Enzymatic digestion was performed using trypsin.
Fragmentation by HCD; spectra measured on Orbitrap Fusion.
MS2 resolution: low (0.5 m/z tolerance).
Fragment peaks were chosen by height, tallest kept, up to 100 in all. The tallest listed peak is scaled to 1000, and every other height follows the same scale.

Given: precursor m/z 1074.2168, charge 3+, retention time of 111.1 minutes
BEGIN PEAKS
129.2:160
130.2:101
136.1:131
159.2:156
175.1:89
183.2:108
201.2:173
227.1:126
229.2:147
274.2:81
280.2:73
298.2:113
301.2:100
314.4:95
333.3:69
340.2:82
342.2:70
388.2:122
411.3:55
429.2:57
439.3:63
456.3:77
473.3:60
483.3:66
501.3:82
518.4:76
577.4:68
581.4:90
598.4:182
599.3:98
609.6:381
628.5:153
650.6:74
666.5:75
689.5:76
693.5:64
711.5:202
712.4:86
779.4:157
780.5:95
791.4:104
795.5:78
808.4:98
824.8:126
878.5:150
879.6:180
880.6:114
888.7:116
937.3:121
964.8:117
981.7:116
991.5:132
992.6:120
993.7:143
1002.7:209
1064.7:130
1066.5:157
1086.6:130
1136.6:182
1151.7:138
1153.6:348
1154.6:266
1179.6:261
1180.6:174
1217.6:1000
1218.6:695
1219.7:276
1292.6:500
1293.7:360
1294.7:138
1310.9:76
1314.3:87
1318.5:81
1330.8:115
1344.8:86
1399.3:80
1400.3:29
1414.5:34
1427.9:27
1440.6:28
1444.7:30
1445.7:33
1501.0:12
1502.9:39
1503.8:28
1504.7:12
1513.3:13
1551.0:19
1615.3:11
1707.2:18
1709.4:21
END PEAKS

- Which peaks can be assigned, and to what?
  159.2 -> y3²⁺ +GLK | 878.5 -> y8 | 991.5 -> y9 +I | 666.5 -> y12²⁺ +PKD | 1444.7 -> y13 +L | 779.4 -> y14²⁺ +L | 1002.7 -> y18²⁺ | 1440.6 -> y26²⁺ | 342.2 -> b3 +VLE | 473.3 -> b4 +M | 1217.6 -> b11 | 609.6 -> b11²⁺ | 129.2 -> y1-H2O | 1427.9 -> y13-NH3 | 1086.6 -> b10-H2O | 993.7 -> y18-H2O²⁺ or b18²⁺ | 136.1 -> imm(Y) | 1218.6 -> b11 isotope | 1445.7 -> y13 isotope

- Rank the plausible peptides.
  VLEMPYQGGELSM[Oxidation]VILLPKDIEDESTGLK
Probability: 95%
Other contenders: -

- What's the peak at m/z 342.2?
  The signal at m/z 342.2 is annotated b3: the first 3 residues (VLE), charge 1+.